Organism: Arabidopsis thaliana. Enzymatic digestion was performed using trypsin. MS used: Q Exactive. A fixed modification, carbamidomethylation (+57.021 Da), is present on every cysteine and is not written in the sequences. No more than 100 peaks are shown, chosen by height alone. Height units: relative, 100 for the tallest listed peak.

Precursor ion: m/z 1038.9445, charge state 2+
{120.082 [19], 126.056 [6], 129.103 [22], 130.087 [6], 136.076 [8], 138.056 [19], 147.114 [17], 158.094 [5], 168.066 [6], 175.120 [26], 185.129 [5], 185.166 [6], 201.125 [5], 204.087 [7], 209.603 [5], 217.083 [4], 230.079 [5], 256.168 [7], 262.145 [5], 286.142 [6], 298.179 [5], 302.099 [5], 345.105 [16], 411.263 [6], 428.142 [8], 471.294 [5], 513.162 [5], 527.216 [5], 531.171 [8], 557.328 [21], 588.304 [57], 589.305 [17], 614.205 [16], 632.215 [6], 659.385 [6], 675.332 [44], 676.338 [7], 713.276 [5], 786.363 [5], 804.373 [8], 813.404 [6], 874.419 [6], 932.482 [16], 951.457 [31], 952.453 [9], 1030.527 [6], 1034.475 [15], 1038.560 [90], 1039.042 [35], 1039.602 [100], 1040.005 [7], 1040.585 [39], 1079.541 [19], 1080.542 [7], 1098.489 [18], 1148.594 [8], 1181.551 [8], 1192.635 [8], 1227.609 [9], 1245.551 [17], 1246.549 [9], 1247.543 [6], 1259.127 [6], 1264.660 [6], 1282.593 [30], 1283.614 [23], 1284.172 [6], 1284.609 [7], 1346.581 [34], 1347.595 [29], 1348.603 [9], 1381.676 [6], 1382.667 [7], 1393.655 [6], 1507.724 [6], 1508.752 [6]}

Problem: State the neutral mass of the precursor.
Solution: Taking the proton mass 1.00728 off the m/z and then multiplying by 2 gives 2075.874 Da.

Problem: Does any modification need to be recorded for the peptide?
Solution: Yes, record oxidation on M11.

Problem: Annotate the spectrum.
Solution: 147.114 -> y1 +K | 262.145 -> y2 +D | 588.304 -> y5 +PTQ | 675.332 -> y6 +S | 804.373 -> y7 +E | 951.457 -> y8 +F | 1098.489 -> y9 +M(ox) | 1245.551 -> y10 +F | 1346.581 -> y11 +T | 302.099 -> b3 +ADD | 531.171 -> b6 +GGD | 632.215 -> b7 +T | 129.103 -> y1-H2O | 130.087 -> y1-NH3 | 786.363 -> y7-H2O | 1181.551 -> y10-CH4SO | 1282.593 -> y11-CH4SO | 1381.676 -> y12-CH4SO | 513.162 -> b6-H2O | 614.205 -> b7-H2O | 713.276 -> b8-H2O | 201.125 -> internal TV | 217.083 -> internal DT | 230.079 -> internal DGG | 286.142 -> internal SPT | 345.105 -> internal DDGG | 120.082 -> imm F | 589.305 -> y5 M+1 | 676.338 -> y6 M+1 | 952.453 -> y8 M+1 | 1246.549 -> y10 M+1 | 1247.543 -> y10 M+2 | 1347.595 -> y11 M+1 | 1348.603 -> y11 M+2

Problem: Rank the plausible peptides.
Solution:
1) ADDGGDTVTFM(ox)FESPTQDK [secure]

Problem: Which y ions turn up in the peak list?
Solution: y1, y2, y5, y6, y7, y8, y9, y10 and y11.

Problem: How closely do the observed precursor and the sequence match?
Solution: +5.5 ppm, based on a calculated m/z of 1038.9388.

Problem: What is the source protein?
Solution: Proliferating cellular nuclear antigen 1 (PCNA, Q9M7Q7), residues 92 to 110.

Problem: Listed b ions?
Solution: b3, b6 and b7.